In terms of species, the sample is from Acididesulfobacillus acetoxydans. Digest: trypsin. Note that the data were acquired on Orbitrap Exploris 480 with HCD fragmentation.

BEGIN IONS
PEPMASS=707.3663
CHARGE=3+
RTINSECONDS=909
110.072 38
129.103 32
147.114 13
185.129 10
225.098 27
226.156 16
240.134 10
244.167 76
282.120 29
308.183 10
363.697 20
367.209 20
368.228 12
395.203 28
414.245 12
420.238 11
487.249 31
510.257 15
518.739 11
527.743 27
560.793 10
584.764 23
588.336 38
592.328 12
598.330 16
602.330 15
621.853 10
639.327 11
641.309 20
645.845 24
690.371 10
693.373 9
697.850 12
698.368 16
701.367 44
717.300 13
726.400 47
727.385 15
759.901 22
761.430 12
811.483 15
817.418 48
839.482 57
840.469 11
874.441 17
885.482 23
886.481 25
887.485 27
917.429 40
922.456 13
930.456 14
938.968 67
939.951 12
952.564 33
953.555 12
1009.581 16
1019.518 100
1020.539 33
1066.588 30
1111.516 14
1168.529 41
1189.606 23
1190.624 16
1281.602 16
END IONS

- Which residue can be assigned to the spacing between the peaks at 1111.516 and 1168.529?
  Peak-to-peak difference 57.013; matches glycine (G), residue mass 57.021.

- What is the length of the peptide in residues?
  Length: 20 residues.

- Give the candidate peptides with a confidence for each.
  IREAGAQLIGGHSIDDNEPK (99%)

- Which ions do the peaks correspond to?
  110.07 H immonium, 129.10 y1-H2O, 147.11 y1, 225.10 internal HS, 226.16 y2-H2O, 244.17 y2, 282.12 internal GHS, 363.70 b7²⁺, 395.20 internal GHSI, 420.24 b8²⁺, 487.25 y4, 510.26 b5-NH3, 518.74 y9-H2O²⁺, 527.74 y9²⁺, 584.76 y11²⁺, 598.33 b6, 602.33 b12²⁺, 641.31 y12²⁺, 645.85 b13²⁺, 693.37 b14-H2O²⁺, 697.85 y13²⁺, 701.37 precursor-H2O³⁺, 717.30 y6, 726.40 b7, 759.90 b15²⁺, 811.48 a8, 817.42 b16²⁺, 839.48 b8, 874.44 b17²⁺, 917.43 y8, 930.46 b18-NH3²⁺, 938.97 b18²⁺, 952.56 b9, 1009.58 b10, 1066.59 b11, 1111.52 y10, 1168.53 y11, 1281.60 y12

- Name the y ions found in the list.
  y1, y2, y4, y6, y8, y9, y10, y11, y12 and y13.